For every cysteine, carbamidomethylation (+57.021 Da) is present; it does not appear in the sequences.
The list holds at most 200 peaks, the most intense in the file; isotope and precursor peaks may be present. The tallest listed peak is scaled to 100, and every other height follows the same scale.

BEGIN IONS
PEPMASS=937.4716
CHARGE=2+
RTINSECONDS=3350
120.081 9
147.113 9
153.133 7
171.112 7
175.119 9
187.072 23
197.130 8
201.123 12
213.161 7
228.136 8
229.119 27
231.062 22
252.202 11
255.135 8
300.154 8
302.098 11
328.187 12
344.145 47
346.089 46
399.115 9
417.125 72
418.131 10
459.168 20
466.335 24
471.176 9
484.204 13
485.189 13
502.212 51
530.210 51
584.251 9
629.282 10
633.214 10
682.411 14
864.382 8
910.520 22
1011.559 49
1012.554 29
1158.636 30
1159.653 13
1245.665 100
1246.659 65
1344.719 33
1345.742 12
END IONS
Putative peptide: ADDDLVSFTEVTDTLVK[Label:13C(6)] [very strong]
Monoisotopic mass: 1872.9300 Da | Bonds covered: 12 of 16 | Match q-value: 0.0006 | Protein match: Probable helicase senataxin (Setx, A2AKX3) | Residues: 885-901 | Species: Mus musculus | Stretches of unproven order: A1-D2, E10-V11, T12-D13, T14-L15
Annotation: 120.081: imm. F; 153.133: y1+; 187.072: b2+; 201.123: internal VT; 213.161: internal LV; 229.119: internal DL; 231.062: internal DD; 252.202: y2+; 302.098: b3+; 328.187: internal DLV; 344.145: internal DDL; 346.089: internal DDD; 399.115: b4-H2O+; 417.125: b4+; 418.131: b4+ isotope; 466.335: y4+; 502.212: a5+; 530.210: b5+; 629.282: b6+; 682.411: y6+; 910.520: y8+; 1011.559: y9+; 1012.554: y9+ isotope; 1158.636: y10+; 1245.665: y11+; 1246.659: y11+ isotope; 1344.719: y12+

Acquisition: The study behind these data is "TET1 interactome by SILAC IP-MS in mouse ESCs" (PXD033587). The sample analysed here came from Mus musculus. Recorded for this sample: material: embryonic stem cells; silac mix: Tet1 FLAG IP (light) vs empty vector IP (heavy). Proteins were digested with trypsin. Measured on LTQ Orbitrap Velos (HCD).